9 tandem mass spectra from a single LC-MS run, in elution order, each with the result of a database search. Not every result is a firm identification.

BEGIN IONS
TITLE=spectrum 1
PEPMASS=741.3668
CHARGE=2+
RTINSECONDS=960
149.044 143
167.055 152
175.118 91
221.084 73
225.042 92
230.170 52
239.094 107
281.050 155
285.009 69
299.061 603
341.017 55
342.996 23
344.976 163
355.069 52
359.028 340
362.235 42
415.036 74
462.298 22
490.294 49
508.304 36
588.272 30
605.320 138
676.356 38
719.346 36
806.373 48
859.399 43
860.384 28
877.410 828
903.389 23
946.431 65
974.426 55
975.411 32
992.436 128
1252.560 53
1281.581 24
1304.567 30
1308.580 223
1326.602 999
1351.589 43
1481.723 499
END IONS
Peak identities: y1 at 175.118, b1 at 362.235, a2 at 462.298, b2 at 490.294, y6-17 at 588.272, b3 at 605.320, b4 at 676.356, y8 at 719.346, y9 at 806.373, y10-18 at 859.399, y10-17 at 860.384, y10 at 877.410, y11-18 at 974.426, y11-17 at 975.411, y11 at 992.436, prec at 1481.723
Top hit: [TMTpro]-GQN[Deamidated]ASGGNTGSAR [0.99]

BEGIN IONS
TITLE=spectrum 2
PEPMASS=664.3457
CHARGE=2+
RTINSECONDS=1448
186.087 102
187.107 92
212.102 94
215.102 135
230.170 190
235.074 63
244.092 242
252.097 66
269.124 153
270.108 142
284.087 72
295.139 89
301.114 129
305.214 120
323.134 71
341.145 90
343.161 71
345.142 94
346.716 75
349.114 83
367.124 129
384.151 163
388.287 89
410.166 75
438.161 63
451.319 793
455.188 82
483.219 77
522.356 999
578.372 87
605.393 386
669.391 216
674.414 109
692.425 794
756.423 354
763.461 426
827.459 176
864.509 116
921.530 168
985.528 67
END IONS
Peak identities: a2 at 187.107, b2 at 215.102, DQG internal at 301.114, tag ion at 305.214, b3 at 343.161, y1 at 451.319, b5-18 at 483.219, y2 at 522.356, y3-64 at 605.393, y3 at 669.391, y4-64 at 692.425, y4 at 756.423, y5-64 at 763.461, y5 at 827.459, y6-64 at 864.509, y7-64 at 921.530, y7 at 985.528
Top hit: VDQGTASM[Oxidation]AK[TMTpro] [0.99]

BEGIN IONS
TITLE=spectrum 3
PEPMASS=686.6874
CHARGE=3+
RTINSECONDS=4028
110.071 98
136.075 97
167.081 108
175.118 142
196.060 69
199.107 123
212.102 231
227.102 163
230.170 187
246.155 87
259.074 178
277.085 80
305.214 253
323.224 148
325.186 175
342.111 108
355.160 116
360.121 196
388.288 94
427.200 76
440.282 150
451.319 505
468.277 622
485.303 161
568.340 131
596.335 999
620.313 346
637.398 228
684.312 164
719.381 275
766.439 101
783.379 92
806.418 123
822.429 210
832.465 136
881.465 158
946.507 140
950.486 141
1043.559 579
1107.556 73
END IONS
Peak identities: immonium Y at 136.075, y1 at 175.118, y2 at 246.155, tag ion at 305.214, PNL internal at 325.186, QPE internal at 355.160, a1 at 440.282, b1 at 468.277, a2 at 568.340, b2 at 596.335, y5-64 at 620.313, y5 at 684.312, y6-64 at 719.381, y6 at 783.379, b4 at 822.429, y7-64 at 832.465, y8-64 at 946.507, b5 at 950.486, y9-64 at 1043.559, y9 at 1107.556
Top hit: [TMTpro]-YQPEQPNLVYQM[Oxidation]AR isolated at M+1 [0.99]

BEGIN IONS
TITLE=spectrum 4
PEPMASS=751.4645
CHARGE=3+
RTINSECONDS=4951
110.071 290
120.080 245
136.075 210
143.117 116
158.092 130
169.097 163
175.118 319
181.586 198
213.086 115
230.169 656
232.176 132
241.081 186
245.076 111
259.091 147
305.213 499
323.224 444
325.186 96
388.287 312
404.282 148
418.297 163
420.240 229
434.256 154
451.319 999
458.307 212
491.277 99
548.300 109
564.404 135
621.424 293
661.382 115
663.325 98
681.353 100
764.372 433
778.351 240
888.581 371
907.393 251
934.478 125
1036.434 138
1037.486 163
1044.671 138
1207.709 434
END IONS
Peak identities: tag ion at 305.213, GVPA internal at 325.186, b1 at 420.240, y1 at 451.319, b2 at 491.277, b3 at 548.300, y2 at 564.404, y3 at 621.424, b4 at 661.382, y6 at 888.581, y8 at 1044.671
Top hit: [TMTpro]-DAGLK[TMTpro]N[Deamidated]GVPAVGLK[TMTpro] [0.90]

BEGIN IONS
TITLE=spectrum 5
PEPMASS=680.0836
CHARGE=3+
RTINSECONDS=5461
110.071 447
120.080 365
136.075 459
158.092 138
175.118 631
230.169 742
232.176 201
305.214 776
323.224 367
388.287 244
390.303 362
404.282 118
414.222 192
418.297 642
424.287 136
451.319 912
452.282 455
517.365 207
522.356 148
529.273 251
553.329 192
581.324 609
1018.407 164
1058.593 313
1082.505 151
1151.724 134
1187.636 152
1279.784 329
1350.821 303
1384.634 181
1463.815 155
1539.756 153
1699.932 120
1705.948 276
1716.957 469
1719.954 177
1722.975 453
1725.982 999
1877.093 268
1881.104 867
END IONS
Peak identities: y1-17 at 158.092, y1 at 175.118, tag ion at 305.214, a1 at 390.303, b1 at 418.297, y10 at 1058.593, b5 at 1151.724, y11 at 1187.636, b6 at 1279.784, b7 at 1350.821
Top hit: [TMTpro]-IK[TMTpro]ETAQALAQLSR isolated at M+1 [0.99]

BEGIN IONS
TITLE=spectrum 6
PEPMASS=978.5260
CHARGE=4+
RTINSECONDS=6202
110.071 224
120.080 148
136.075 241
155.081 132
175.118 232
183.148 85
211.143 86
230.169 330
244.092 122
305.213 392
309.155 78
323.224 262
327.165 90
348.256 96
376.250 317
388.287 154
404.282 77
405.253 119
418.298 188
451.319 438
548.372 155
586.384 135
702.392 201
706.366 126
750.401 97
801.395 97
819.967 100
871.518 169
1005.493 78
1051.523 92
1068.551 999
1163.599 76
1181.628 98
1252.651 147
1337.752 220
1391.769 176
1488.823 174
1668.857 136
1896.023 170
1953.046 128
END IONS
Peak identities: immonium F at 120.080, GP internal at 155.081, y1 at 175.118, PL-28 internal at 183.148, PL internal at 211.143, tag ion at 305.213, a1 at 348.256, b1 at 376.250, b3 at 586.384, y8 at 801.395, b13^2+ at 819.967, b6 at 871.518, y11-17 at 1051.523, y11 at 1068.551, b20^2+ at 1163.599, y12 at 1181.628, y14 at 1391.769, y15 at 1488.823, b15 at 1896.023, b16 at 1953.046
Top hit: [TMTpro]-APLLGDGPR[Dimethyl]APFNQEGQSTGPPPLIPGLGQQGAQGR [0.35]

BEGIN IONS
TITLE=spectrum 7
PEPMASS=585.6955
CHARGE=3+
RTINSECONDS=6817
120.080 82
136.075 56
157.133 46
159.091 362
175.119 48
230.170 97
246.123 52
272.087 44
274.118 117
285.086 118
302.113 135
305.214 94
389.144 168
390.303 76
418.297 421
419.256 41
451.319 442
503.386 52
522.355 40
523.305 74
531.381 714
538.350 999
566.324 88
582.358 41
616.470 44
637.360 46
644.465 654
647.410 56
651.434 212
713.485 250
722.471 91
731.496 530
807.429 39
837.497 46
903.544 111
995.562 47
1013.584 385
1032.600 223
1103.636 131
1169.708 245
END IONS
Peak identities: immonium W at 159.091, SW-28 internal at 246.123, SW internal at 274.118, WD internal at 302.113, tag ion at 305.214, SWD internal at 389.144, a1 at 390.303, b1 at 418.297, y5^2+ at 419.256, y1 at 451.319, a2 at 503.386, b2 at 531.381, y2 at 538.350, a3 at 616.470, b3 at 644.465, y3 at 651.434, b4-18 at 713.485, y4 at 722.471, b4 at 731.496, y5 at 837.497, b6 at 1032.600, b7 at 1103.636
Top hit: [TMTpro]-LIISWDAISK[TMTpro] isolated at M+1 [0.99]

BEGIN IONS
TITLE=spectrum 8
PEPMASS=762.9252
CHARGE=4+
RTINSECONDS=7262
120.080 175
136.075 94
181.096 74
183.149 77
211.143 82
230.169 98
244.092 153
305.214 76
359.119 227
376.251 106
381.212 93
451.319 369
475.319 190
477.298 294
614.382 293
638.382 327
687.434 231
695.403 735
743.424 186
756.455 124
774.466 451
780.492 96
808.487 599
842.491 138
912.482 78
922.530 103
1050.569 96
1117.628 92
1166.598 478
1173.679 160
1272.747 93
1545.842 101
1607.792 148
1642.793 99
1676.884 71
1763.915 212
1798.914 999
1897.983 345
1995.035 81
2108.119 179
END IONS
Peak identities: immonium Y at 136.075, PL-28 internal at 183.149, PL internal at 211.143, tag ion at 305.214, b1 at 376.251, y1 at 451.319, b2 at 477.298, y2 at 614.382, b4 at 687.434, y3 at 743.424, b5-18 at 756.455, b5 at 774.466, y4 at 842.491, y11 at 1545.842, y12 at 1676.884, y13 at 1763.915, b15 at 1798.914, b16 at 1897.983, b17 at 1995.035, b18 at 2108.119
Top hit: [TMTpro]-ATPLSPTVTLSMSADVPLVVEYK[TMTpro] plus a sodium ion in place of a proton (+21.982 Da), site not determined [0.90]

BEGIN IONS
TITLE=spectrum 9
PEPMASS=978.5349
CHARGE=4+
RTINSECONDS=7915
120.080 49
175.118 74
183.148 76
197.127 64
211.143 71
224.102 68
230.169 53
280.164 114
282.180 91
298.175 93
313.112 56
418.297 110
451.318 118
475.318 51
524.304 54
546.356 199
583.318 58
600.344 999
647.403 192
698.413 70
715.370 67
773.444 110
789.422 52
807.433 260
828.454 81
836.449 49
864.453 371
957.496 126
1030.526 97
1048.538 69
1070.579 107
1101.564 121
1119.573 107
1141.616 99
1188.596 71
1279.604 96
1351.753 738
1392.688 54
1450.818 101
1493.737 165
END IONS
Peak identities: y1 at 175.118, PL-28 internal at 183.148, PV internal at 197.127, PL internal at 211.143, TPV-18 internal at 280.164, PLA internal at 282.180, TPV internal at 298.175, b1 at 418.297, b2 at 475.318, PLALE internal at 524.304, b3 at 546.356, y5-17 at 583.318, y5 at 600.344, b4 at 647.403, y6 at 715.370, y14-18^2+ at 773.444, b5-18 at 789.422, b5 at 807.433, y7 at 828.454, b6 at 864.453, y8 at 957.496, b8-18 at 1030.526, b8 at 1048.538, y9 at 1070.579, b9-18 at 1101.564, b9 at 1119.573, y10 at 1141.616, b10 at 1279.604, y12 at 1351.753, b11 at 1392.688, y13 at 1450.818, b12 at 1493.737
Top hit: [TMTpro]-LGATC[Carbamidomethyl]GPSAC[Carbamidomethyl]ITPVTINESLLVPLALEIDPTVQR isolated at M+1 [0.95]

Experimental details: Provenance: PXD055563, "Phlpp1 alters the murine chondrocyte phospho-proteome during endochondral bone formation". Sampled organism(s): Mus musculus. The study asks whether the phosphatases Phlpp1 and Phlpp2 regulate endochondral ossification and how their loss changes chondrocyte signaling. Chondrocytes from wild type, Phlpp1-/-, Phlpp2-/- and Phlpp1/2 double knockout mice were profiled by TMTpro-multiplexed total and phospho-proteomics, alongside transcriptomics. Sample conditions: material: chondrocytes; extract: total protein (unenriched); fraction: 11. The digest was prepared with trypsin. Data were collected on Orbitrap Fusion Lumos.